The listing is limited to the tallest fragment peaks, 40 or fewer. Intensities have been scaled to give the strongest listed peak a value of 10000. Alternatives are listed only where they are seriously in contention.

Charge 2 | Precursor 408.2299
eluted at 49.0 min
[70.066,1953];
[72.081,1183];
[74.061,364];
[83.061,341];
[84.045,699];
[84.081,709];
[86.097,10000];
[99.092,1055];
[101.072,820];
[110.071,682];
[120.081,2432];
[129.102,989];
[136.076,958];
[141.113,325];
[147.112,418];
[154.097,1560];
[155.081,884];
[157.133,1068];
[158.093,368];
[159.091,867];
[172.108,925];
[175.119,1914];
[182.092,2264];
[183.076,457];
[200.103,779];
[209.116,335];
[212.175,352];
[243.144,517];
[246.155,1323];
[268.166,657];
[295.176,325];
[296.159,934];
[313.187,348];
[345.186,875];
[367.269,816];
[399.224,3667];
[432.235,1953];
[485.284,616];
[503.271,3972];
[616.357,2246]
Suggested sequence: QAIAWAR
Reliability: firm, 99%
Could also be: none found
Modified residues: none | Molecular formula: C37H58N12O9 | Monoisotopic mass: 814.4450 Da | Error: +0.3 ppm | Intensity explained: 64% | Backbone bonds with an ion: 5 of 6 | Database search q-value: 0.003 | Protein match: CTP synthase 1 (CTPS1, P17812) | Location: 383-389 | Measured neutral mass: 814.445 Da | Termini: one end was not made by the enzyme
Labelled peaks:
[70.066,1953] <?>;
[72.081,1183] <?>;
[74.061,364] <?>;
[83.061,341] <?>;
[84.045,699] <immonium Q-NH3>;
[84.081,709] <?>;
[86.097,10000] <immonium L/I>;
[99.092,1055] <?>;
[101.072,820] <a1>;
[110.071,682] <?>;
[120.081,2432] <?>;
[129.102,989] <?>;
[136.076,958] <?>;
[141.113,325] <?>;
[147.112,418] <?>;
[154.097,1560] <?>;
[155.081,884] <?>;
[157.133,1068] <?>;
[158.093,368] <y1-NH3>;
[159.091,867] <immonium W>;
[172.108,925] <a2>;
[175.119,1914] <y1>;
[182.092,2264] <b2-H2O>;
[183.076,457] <b2-NH3>;
[200.103,779] <b2>;
[209.116,335] <?>;
[212.175,352] <?>;
[243.144,517] <?>;
[246.155,1323] <y2>;
[268.166,657] <?>;
[295.176,325] <b3-H2O>;
[296.159,934] <b3-NH3>;
[313.187,348] <b3>;
[345.186,875] <?>;
[367.269,816] <?>;
[399.224,3667] <precursor-H2O^2+>;
[432.235,1953] <y3>;
[485.284,616] <?>;
[503.271,3972] <y4>;
[616.357,2246] <y5>

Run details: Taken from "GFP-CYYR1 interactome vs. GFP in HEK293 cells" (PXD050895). Sample from Homo sapiens. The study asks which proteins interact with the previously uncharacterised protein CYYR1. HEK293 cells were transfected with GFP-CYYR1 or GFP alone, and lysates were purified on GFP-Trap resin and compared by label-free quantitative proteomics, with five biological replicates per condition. The sample: strain: HEK293; material: cell lysate; extract: GFP-Trap affinity pull-down. Digest: trypsin. Data were collected with HCD fragmentation on Q Exactive HF-X.